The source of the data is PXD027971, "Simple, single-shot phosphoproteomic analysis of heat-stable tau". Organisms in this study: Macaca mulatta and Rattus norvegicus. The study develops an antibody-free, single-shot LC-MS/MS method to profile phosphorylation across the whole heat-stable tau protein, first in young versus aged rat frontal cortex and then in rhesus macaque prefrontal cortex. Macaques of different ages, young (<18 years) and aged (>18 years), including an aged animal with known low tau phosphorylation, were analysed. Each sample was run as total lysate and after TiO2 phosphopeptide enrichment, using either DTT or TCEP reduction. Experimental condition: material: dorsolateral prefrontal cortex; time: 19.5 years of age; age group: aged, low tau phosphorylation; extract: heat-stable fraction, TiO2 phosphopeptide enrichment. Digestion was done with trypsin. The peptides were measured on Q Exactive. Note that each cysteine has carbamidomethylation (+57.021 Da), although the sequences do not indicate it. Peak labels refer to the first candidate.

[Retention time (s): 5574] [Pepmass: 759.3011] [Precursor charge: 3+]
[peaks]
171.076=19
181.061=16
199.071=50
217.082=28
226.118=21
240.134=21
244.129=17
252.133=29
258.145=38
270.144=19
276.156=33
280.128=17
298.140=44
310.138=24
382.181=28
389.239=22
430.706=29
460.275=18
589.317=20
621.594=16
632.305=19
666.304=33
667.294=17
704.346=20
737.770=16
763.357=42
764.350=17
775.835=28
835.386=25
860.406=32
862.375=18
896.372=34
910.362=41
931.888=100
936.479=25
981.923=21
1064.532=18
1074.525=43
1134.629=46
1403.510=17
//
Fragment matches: y2 +EK = 276.16; y3 +L = 389.24; y4 +A = 460.28; y5 +E = 589.32; y6 +D = 704.35; y7 +M = 835.39; y13++ = 775.84; b2 +ES = 217.08; y2-H2O = 258.15; y16-H3PO4++ = 896.37; y17-H3PO4++ = 931.89; b2-H2O = 199.07; b3-H2O = 298.14
Interpretation: ESVAS(ph)GDDRAEEDMDEALEK
Assignment confidence: 50%
Not ruled out: ESVAS(ph)GDDRAEEDMDEAIEK 50%
Precursor neutral mass: 2274.881 Da